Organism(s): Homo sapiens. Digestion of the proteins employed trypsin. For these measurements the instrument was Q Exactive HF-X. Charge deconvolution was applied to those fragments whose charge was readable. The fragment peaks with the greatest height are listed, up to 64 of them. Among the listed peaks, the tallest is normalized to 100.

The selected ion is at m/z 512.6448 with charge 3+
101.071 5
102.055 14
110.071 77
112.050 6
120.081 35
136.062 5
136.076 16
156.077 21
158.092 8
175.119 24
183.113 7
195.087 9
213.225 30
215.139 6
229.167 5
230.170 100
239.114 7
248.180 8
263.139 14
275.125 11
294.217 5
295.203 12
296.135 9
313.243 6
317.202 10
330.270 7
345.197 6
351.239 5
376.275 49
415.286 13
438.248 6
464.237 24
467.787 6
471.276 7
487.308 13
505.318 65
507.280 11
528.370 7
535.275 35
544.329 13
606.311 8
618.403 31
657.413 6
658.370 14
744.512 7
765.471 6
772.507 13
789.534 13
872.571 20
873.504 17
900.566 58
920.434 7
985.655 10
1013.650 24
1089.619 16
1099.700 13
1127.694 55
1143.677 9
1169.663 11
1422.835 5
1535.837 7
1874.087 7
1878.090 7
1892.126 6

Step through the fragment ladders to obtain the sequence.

Neutral precursor mass: 1534.913 Da, from m/z 512.6448 at charge 3+.

y-ion series, C-terminus onward, starting at 19.018 (water plus a proton):
y1 376.275: +357.257 = K(+229.16)
y2 505.318: +129.043 = E
y3 618.403: +113.085 = L/I
y4 765.471: +147.068 = F
y? 1422.835: +657.364 = an unresolved gap
Taking the last y ion from MH+ leaves 113.08 = L/I

With a proton (1.007) as the starting point, the b ladder from the N-terminus reads:
b? 528.370: +527.363 = an unresolved gap
b? 657.413: +129.043 = E

Given the precursor mass, the b ion at 528.370 and the y ion at 1422.835 break bonds that are 414.28 apart: a gap, perhaps G + K(+229.16)
Given the precursor mass, the b ion at 657.413 and the y ion at 765.471 break bonds that are 114.04 apart: N

So far the sequence reads L[414.28]ENFLEK[+229.1629], with masses in place of the unread parts. Leu and Ile weigh the same, so both are written L.

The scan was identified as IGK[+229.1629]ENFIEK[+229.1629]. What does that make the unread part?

GK[+229.1629] weighs 414.279, for the gap of 414.28.
The peptide's calculated mass is 1534.912 Da.

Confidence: 0.99
Fragment annotation:
  230.170 tag ion
  505.318 y(2)
  376.275 y(1)
  120.081 immonium F
  618.403 y(3)
  102.055 immonium E
  487.308 y(2)-H2O
  528.370 b(3)
  657.413 b(4)
  765.471 y(4)
  1422.835 y(8)